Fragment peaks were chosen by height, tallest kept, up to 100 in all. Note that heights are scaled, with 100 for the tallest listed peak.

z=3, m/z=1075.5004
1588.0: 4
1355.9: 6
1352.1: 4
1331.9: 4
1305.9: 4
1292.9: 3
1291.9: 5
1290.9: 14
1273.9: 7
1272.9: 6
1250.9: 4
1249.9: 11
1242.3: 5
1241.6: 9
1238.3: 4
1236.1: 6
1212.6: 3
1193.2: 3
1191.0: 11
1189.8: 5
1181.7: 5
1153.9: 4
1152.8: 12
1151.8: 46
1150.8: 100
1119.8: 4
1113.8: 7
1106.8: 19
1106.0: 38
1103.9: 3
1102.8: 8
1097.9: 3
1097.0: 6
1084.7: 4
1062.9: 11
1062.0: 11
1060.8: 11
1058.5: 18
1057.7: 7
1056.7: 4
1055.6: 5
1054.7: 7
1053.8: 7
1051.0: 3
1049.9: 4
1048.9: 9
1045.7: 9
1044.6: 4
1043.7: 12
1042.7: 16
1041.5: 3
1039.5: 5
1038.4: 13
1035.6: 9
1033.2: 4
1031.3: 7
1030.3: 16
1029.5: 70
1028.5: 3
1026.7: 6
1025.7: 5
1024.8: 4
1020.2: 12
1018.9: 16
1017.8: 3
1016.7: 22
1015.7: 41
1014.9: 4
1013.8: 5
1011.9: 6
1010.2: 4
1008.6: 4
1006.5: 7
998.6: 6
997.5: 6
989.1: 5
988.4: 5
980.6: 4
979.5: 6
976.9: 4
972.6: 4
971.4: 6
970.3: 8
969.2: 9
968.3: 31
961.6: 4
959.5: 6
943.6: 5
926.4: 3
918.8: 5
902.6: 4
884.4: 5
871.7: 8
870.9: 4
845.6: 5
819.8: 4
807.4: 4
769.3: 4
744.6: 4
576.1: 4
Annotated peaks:
744.6	b7
845.6	b8
902.6	b9
968.3	y18++
1015.7	b10
1016.7	b10 M+1
1018.9	y19++
1029.5	b21-H2O++
1035.6	y9-H2O
1038.4	b21++
1084.7	b11-H2O
1102.8	b11
1103.9	b11 M+1
1106.0	y21++
1150.8	y10
1151.8	y10 M+1
1189.8	b12
1191.0	y23++
1249.9	y11
1250.9	y11 M+1
1290.9	b13
1291.9	b13 M+1
1588.0	b16
Proposed sequence: EAVESDITGISSTPAETGETVPADEITDFDK
Chance of being right: 0.90
Other contenders: none close
Mods: none
Monoisotopic mass: 3223.4780 Da
Precursor mass error: +0.4 ppm
Bond coverage: 10 of 30
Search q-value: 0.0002
Precursor neutral mass: 3223.479 Da

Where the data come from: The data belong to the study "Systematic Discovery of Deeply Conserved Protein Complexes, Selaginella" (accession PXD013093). The biological source of the sample is Selaginella moellendorffii. Sample conditions: run type: fraction series; material: green tissue; extract: native protein extract, size exclusion chromatography; fraction: SEC fraction 04. Proteins were subjected to digestion with trypsin. Mass spectrometer used: Orbitrap Fusion Lumos. The fragment scans are low resolution (about ±0.5 m/z).